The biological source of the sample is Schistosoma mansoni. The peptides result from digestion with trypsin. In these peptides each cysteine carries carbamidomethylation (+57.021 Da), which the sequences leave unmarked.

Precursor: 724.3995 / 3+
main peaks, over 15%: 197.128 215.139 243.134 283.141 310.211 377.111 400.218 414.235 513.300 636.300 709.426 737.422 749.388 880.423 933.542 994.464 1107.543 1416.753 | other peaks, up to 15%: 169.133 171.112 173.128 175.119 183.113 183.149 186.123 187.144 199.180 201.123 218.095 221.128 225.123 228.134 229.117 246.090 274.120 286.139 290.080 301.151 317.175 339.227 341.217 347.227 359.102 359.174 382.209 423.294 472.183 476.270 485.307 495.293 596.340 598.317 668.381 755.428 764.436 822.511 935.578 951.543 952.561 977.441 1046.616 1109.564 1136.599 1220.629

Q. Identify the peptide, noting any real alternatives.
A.
1. EILN(deam)GKVPVLLNMICESLK - 90%

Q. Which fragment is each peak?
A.
a2	215.14
y5	636.30
y8	994.46
y12	1416.75
y6	749.39
y7	880.42
VP internal	197.13
b2	243.13
b7-H2O	737.42
N(deam)GKV internal	400.22
y9	1107.54
CES internal	377.11
LN(deam)GK internal	414.24
b9-H2O	933.54
PVL internal	310.21
y3	347.23
N(deam)GK internal	301.15
LN internal	228.13
y10	1220.63
VP-CO internal	169.13
b9	951.54
y4	476.27
LNM internal	359.17
b10-H2O	1046.62
SL internal	201.12
CES-H2O internal	359.10
CE internal	290.08
y8-NH3	977.44
b2-H2O	225.12
GK internal	186.12
LLN internal	341.22
SL-H2O internal	183.11
IC internal	274.12
NM internal	246.09
b7	755.43
LN(deam)G internal	286.14
NM-CO internal	218.10
SL-CO internal	173.13
LN(deam) internal	229.12
PVLLNM internal	668.38
PVLL internal	423.29

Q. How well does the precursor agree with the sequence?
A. m/z calculated: 724.3987. Resulting error: +1.2 ppm.

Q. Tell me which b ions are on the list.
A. b2, b7 and b9.